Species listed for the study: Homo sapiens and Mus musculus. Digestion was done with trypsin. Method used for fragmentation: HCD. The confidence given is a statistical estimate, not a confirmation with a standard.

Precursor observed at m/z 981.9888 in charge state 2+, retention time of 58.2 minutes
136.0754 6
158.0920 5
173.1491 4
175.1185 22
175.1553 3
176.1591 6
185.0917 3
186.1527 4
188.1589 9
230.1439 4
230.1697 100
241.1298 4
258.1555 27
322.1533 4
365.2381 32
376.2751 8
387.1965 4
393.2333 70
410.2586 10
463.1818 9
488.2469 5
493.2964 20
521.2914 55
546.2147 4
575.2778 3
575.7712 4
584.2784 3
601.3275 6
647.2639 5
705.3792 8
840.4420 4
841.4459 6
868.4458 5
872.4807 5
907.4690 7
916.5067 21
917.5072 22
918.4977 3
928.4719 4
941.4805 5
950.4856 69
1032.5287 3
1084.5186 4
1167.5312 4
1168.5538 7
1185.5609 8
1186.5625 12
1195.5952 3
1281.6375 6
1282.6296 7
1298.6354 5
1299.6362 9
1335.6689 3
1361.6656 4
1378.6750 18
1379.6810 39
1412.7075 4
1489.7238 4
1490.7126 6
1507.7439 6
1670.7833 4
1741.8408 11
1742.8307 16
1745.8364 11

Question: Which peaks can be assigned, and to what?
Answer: 175.1185 = y1 +R, 322.1533 = y2 +M[Oxidation], 393.2333 = b1 +[TMT6plex]-Y, 521.2914 = b2 +Q, 705.3792 = b4 +PS, 868.4458 = b5 +Y, 1084.5186 = b7 +DT, 1185.5609 = b8 +T, 1298.6354 = b9 +I, 158.0920 = y1-NH3, 258.1555 = y2-CH4SO, 387.1965 = y3-CH4SO, 488.2469 = y4-CH4SO, 601.3275 = y5-CH4SO, 916.5067 = y8-CH4SO, 1281.6375 = y11-CH4SO, 1378.6750 = y12-CH4SO, 365.2381 = a1, 493.2964 = a2, 840.4420 = a5, 463.1818 = PSYD internal, 136.0754 = Imm-Y, 230.1697 = tag ion, 917.5072 = y8-CH4SO iso1, 1282.6296 = y11-CH4SO iso1

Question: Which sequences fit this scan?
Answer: [TMT6plex]-YQPSYDTTILTEM[Oxidation]R (confidence 99%)